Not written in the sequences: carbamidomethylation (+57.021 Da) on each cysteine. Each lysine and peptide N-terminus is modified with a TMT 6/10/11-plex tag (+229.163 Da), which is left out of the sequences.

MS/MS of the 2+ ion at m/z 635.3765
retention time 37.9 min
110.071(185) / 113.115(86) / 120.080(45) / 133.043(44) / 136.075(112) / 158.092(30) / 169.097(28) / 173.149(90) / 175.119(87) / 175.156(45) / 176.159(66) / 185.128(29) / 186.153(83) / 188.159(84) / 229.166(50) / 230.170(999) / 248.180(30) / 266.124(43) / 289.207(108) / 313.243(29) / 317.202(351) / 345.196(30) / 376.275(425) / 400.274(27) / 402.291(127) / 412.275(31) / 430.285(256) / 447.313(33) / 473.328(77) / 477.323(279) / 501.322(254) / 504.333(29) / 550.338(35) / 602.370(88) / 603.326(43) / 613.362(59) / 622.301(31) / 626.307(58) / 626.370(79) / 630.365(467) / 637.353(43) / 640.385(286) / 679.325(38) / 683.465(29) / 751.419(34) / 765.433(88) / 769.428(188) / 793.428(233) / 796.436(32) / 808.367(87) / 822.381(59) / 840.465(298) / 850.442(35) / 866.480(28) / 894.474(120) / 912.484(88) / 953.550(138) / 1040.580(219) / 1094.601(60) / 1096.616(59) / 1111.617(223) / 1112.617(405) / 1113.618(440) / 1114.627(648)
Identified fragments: 376.275 -> y1; 477.323 -> y2; 640.385 -> y3; 769.428 -> y4; 840.465 -> y5; 953.550 -> y6; 317.202 -> b1; 430.285 -> b2; 501.322 -> b3; 630.365 -> b4; 793.428 -> b5; 894.474 -> b6; 751.419 -> y4-H2O; 412.275 -> b2-H2O; 289.207 -> a1; 402.291 -> a2; 473.328 -> a3; 602.370 -> a4; 765.433 -> a5; 866.480 -> a6; 626.370 -> precursor-H2O++; 185.128 -> int. LA; 136.075 -> immonium Y; 230.170 -> cleaved tag
Assignment: SLAEYTK
Confidence: confident
Mods: only the fixed ones; Elemental formula: C52[13C]8H98N10[15N]2O17; Precursor error: +0.2 ppm; Backbone bonds with an ion: 6 of 6; Protein's organism: Mus musculus; Measured neutral mass: 1268.738 Da

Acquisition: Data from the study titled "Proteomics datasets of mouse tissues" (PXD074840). The sample was prepared from Mus musculus. Conditions of this sample: strain: C57BL/6N; sex: male and female mixed in TMT set. Protein digestion was performed with trypsin. The peptide ions were fragmented by HCD; the mass spectrometer was Orbitrap Exploris 240.